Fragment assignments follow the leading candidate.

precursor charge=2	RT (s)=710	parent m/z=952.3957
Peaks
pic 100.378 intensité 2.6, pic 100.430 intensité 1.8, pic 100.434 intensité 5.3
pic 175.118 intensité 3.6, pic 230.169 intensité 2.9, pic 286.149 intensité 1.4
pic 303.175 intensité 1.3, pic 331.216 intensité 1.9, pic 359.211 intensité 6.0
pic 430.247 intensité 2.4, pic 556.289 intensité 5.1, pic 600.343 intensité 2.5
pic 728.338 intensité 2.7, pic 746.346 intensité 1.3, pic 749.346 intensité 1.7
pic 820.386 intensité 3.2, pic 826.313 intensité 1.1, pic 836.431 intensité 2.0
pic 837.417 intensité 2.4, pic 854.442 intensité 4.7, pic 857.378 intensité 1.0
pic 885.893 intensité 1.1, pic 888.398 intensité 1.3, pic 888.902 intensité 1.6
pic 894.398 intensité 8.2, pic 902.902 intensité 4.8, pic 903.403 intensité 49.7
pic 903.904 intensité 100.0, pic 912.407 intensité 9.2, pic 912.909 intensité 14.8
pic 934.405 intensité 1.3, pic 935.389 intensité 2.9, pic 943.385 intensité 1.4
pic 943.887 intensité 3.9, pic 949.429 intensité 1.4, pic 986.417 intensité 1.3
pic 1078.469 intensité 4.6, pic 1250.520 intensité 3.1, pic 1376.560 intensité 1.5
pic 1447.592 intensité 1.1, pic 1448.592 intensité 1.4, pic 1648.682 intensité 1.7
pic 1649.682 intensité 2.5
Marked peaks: 903.904: p-H3PO4 2+ iso1 | 903.403: p-H3PO4 2+ | 359.211: b1 | 556.289: b4-H3PO4 | 1078.469: y10 | 943.887: p-NH3 2+ | 175.118: y1 | 820.386: y8 | 1250.520: y12 | 230.169: tag ion | 728.338: b6-H3PO4 | 430.247: b2 | 331.216: a1 | 749.346: y7 | 1376.560: y14-H3PO4 | 943.385: p-H2O 2+ | 1448.592: y15-H3PO4 iso1 | 286.149: y2-NH3 | 949.429: y9 | 986.417: b8-H3PO4 | 303.175: y2 | 826.313: b6 | 1447.592: y15-H3PO4 | 857.378: b7-H3PO4
Match: (+229.16)-EAGS(+79.97)GDEEAGSSSQQR
Confidence in the match: 99%
Formula: C67[13C]4H116N22[15N]O36P
Calculated monoisotopic mass: 1902.7795 Da
Mass error: -1.4 ppm
Intensity explained: 74%
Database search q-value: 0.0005
Observed mass: 1902.777 Da
Order not fixed by the main ion series: G3-S4, G5-D6, G10-Q14

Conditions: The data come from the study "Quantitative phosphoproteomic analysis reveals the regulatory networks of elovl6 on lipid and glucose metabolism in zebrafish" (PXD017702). The analysed material came from Danio rerio. Liver lysis in 8 M urea, trypsin digestion, TMT labelling and pooling, high-pH reverse-phase fractionation into 6 fractions, IMAC phosphopeptide enrichment; nanoLC (EASY-nLC 1000) Q Exactive Plus DDA, HCD. Experimental condition: material: liver; extract: IMAC phosphopeptide enrichment; tmt mix: wild type and elovl6 knockout livers. The digestion used trypsin. Peptides were fragmented with HCD and the spectra were recorded on Q Exactive Plus.